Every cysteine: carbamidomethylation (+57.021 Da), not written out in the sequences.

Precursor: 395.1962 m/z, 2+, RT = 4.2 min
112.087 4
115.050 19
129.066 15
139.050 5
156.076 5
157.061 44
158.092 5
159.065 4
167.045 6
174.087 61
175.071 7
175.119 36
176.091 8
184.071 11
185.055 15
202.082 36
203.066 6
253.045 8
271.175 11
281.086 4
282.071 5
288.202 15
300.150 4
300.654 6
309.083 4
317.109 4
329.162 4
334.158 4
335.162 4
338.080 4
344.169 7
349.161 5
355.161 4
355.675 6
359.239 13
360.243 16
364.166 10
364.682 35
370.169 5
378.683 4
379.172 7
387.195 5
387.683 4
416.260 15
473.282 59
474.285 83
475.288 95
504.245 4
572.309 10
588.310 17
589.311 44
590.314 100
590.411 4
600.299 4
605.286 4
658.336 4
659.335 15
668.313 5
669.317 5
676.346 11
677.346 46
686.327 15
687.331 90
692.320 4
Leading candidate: NSDGGALR (confidence 99%)
PTMs: none
Formula: C30H52N12O13
Monoisotopic mass: 788.3777 Da
Backbone bonds with an ion: 6 of 7
Protein: Uncharacterized protein (AXG93_942s1090, A0A176WEB0)
Location: 103-110
Protein's organism: Marchantia polymorpha
Precursor neutral mass: 788.378 Da
Fragment annotation: y1 at 175.119 | y2 at 288.202 | y3 at 359.239 | y4 at 416.260 | y5 at 473.282 | y6 at 588.310 | b2 at 202.082 | b3 at 317.109 | y1-NH3 at 158.092 | y2-NH3 at 271.175 | b2-H2O at 184.071 | b2-NH3 at 185.055 | a2 at 174.087 | imm(R-NH3) at 112.087

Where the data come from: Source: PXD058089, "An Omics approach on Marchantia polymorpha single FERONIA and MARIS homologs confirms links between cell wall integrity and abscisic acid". The origin of the sample is Marchantia polymorpha. Experimental condition: run type: fraction series; material: thallus with rhizoids; pooled conditions: Tak-1, Tak-2, Mpfer-1, Mpmri-1; extract: strong cation exchange fractionation; fraction: SCX fraction 5. Proteolysis was carried out with trypsin. Precursors were fragmented using HCD; instrument: Q Exactive Plus.